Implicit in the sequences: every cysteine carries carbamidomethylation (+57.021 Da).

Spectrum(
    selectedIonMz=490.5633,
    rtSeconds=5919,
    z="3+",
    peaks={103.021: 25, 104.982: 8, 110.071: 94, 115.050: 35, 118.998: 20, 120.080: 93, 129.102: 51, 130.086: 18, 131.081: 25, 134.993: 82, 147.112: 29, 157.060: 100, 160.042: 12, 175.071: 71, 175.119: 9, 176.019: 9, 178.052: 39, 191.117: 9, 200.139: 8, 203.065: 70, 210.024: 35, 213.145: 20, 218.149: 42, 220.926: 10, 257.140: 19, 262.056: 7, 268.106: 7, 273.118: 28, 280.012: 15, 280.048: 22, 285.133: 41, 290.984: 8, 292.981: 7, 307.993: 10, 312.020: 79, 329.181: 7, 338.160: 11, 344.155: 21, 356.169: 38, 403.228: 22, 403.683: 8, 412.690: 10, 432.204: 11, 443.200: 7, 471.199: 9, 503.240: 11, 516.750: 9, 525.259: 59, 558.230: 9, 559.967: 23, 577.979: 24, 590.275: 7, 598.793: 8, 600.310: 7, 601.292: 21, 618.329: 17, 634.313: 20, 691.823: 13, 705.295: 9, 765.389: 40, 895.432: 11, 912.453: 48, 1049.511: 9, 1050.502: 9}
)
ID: SDAFHFFQSGQAK (99%)
Molecular formula: C67H92N18O20; Theoretical neutral mass: 1468.6735 Da; Error: -3.7 ppm; Intensity explained: 58%; Order taken from the database: F7-S9, G10-Q11
Interpreted peaks:
immonium H 110.071
immonium F 120.080
y1-H2O 129.102
y1-NH3 130.086
y1 147.112
a2 175.071
y2-H2O 200.139
b2 203.065
y2 218.149
FH-CO internal 257.140
QSG internal 273.118
FH internal 285.133
y3-NH3 329.181
SGQA internal 344.155
AFH internal 356.169
y4 403.228
FHF internal 432.204
DAFH internal 471.199
AFHF internal 503.240
y9-NH3++ 516.750
y9++ 525.259
b5 558.230
y10-NH3++ 590.275
y10++ 598.793
y6-H2O 600.310
y6-NH3 601.292
y11++ 634.313
y12++ 691.823
b6 705.295
y7 765.389
y8-NH3 895.432
y8 912.453
y9 1049.511

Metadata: The study covers Homo sapiens and Mus musculus. Enzyme: trypsin. The measurements were made on Q Exactive.